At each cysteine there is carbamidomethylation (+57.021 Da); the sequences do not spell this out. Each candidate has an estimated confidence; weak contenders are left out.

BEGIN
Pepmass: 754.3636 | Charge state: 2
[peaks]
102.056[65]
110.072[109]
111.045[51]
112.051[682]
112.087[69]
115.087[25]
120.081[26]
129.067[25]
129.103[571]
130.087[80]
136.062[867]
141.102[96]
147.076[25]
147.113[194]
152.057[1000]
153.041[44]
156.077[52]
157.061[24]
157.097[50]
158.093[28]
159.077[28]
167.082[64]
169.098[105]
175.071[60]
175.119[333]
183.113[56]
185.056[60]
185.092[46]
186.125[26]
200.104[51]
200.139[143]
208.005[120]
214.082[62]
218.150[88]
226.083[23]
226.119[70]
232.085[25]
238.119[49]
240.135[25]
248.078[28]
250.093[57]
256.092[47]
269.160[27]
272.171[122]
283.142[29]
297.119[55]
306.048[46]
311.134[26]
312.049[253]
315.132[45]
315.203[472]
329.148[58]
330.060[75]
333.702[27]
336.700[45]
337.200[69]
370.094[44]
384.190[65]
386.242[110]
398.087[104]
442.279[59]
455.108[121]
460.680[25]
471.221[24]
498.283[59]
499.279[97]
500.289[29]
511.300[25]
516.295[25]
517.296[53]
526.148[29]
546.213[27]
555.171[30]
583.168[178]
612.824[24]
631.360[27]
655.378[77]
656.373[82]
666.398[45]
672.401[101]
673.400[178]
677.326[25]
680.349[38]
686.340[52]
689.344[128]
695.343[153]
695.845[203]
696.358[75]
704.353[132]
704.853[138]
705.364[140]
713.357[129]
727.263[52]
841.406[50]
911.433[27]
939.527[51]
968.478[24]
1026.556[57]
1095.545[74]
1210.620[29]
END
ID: KAS[Phospho]DSPANSALAPAK (80%); alternatively KASDS[Phospho]PANSALAPAK (20%)
The site of the modification is ambiguous.
Precursor neutral mass: 1506.713 Da
Marked peaks, assuming the first:
| m/z | ion |
|---|---|
| 147.113 | y1 |
| 218.150 | y2 |
| 315.203 | y3 |
| 386.242 | y4 |
| 939.527 | y10 |
| 1026.556 | y11 |
| 200.139 | b2 |
| 129.103 | y1-H2O |
| 130.087 | y1-NH3 |
| 183.113 | b2-NH3 |
| 269.160 | b3-H3PO4 |
| 384.190 | b4-H3PO4 |
| 471.221 | b5-H3PO4 |
| 460.680 | b9-H2O^2+ |
| 1095.545 | b12-H3PO4 |

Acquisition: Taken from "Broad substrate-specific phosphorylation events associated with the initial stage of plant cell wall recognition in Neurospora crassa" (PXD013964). The sample originates from Neurospora crassa. Experimental condition: strain: FGSC 2489; genotype: wild type; medium: Vogel's salts, pre-grown on 2% sucrose; treatment: D-xylose; dose: 2 mM; time: 2 minute; extract: IMAC phosphopeptide enrichment. Acquisition was done on Q Exactive.